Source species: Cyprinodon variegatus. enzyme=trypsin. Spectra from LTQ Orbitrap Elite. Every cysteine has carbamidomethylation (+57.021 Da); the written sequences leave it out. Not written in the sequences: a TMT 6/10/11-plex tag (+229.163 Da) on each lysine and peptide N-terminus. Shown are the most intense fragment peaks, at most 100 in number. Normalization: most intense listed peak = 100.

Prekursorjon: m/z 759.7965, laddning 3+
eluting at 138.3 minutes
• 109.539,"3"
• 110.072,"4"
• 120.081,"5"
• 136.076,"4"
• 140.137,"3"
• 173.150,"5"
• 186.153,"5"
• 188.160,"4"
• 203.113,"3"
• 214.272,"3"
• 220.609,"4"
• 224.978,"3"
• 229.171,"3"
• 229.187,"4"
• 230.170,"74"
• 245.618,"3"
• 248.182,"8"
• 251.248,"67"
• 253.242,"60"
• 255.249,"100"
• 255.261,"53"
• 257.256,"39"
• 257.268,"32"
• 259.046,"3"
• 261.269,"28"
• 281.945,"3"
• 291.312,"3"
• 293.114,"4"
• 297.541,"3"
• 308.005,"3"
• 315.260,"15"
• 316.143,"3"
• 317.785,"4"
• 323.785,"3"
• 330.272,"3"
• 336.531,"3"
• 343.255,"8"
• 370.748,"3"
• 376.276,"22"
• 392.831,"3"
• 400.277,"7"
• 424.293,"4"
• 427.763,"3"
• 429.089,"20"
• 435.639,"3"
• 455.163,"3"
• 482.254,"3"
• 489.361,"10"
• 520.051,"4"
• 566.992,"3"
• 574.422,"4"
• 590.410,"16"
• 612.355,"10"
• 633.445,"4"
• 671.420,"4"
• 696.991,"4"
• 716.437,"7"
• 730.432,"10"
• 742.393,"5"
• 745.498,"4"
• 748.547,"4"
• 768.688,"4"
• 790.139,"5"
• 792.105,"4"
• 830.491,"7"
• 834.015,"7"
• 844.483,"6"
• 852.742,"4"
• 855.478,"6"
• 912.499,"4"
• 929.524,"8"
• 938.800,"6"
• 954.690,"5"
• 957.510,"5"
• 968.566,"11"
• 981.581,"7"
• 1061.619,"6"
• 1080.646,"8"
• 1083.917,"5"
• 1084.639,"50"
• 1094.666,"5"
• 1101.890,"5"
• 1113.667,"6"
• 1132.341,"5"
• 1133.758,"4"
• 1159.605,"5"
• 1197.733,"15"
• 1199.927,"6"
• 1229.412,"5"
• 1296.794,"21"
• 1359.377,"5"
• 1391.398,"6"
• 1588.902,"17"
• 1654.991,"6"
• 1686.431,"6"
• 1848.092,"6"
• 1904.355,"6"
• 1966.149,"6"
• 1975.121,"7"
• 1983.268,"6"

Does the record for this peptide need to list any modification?
No, there is none to report.

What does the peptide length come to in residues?
Its length is 14 residues.

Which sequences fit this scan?
IGPDKDIVYEVTLK [99%]

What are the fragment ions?
136.076 is Imm-Y | 230.170 is tag ion | 315.260 is a1 | 343.255 is b1 | 376.276 is y1 | 400.277 is b2 | 489.361 is y2 | 590.410 is y3 | 612.355 is b4 | 730.432 is b9²⁺ | 844.483 is b11²⁺ | 981.581 is y6 | 1080.646 is y7 | 1084.639 is b6 | 1197.733 is b7 | 1296.794 is b8 | 1588.902 is b10

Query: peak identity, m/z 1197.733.
The m/z 1197.733 peak is b7, meaning the first 7 residues (IGPDKDI), charge 1+.

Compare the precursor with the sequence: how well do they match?
Taking 759.7939 as the calculated m/z, the error equals +3.4 ppm.

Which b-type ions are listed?
b1, b2, b4, b6, b7, b8, b9, b10 and b11.